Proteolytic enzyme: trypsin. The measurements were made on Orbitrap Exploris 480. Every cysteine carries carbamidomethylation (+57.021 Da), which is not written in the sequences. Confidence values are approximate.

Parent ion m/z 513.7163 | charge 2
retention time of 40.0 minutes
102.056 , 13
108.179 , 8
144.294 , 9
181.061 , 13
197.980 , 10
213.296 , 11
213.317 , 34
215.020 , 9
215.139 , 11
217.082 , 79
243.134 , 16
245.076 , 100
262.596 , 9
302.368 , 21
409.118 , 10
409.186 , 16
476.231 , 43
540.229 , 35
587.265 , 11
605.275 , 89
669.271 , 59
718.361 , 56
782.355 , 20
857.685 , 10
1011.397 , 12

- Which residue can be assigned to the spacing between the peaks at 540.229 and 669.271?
  The gap amounts to 129.042; the matching residue is glutamate (E) at residue mass 129.043.

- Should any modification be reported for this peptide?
  Yes; oxidation on M7.

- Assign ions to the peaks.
  102.056 is Imm-E | 215.139 is int(EI-CO) | 217.082 is a(2)+ | 243.134 is int(EI) | 245.076 is b(2)+ | 409.186 is y(3)+ | 476.231 is y(4)-CH4SO+ | 540.229 is y(4)+ | 605.275 is y(5)-CH4SO+ | 669.271 is y(5)+ | 718.361 is y(6)-CH4SO+ | 782.355 is y(6)+

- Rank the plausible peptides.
  DEIEMSM(+15.99)R (very likely, 95%)

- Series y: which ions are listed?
  y3, y4, y5 and y6.

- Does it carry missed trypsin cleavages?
  None.

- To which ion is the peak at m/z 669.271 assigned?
  m/z: 669.271 | Ion: y(5)+ | Description: the last 5 residues (EMSMR), charge 1+

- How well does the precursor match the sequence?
  The calculated value is m/z 513.7152, and the resulting error is +2.2 ppm.